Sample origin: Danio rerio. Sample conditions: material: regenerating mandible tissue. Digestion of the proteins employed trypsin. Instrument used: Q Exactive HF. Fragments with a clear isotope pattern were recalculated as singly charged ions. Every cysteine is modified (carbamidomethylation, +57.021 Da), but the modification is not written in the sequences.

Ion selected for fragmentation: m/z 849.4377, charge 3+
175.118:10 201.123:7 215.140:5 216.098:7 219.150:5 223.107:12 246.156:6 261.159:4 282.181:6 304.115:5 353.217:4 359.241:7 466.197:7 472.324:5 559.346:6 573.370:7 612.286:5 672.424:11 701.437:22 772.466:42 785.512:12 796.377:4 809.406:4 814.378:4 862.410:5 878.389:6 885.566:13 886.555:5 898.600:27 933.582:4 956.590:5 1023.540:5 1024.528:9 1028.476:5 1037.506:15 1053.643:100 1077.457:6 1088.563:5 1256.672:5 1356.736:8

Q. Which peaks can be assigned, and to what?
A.
  175.12 y1
  246.16 y2
  359.24 y3
  472.32 y4
  573.37 y5
  701.44 y6
  772.47 y7
  885.57 y8
  956.59 y9
  1053.64 y10
  1356.74 y13
  466.20 b4
  1077.46 b9
  223.11 a2
  215.14 int(LT)
  216.10 int(QS)
  282.18 int(PAL)
  304.12 int(TSD)
  353.22 int(PALA)

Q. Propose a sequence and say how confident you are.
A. SYQSPWEQALTSDPALAQTLLAR
Estimated confidence: high, 99%
Runners-up: -

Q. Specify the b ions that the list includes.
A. b4 and b9.

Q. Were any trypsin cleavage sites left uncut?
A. No, none.

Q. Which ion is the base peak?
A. m/z 1053.643 is y10: the last 10 residues (PALAQTLLAR), charge 1+.

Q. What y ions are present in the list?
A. y1, y2, y3, y4, y5, y6, y7, y8, y9, y10 and y13.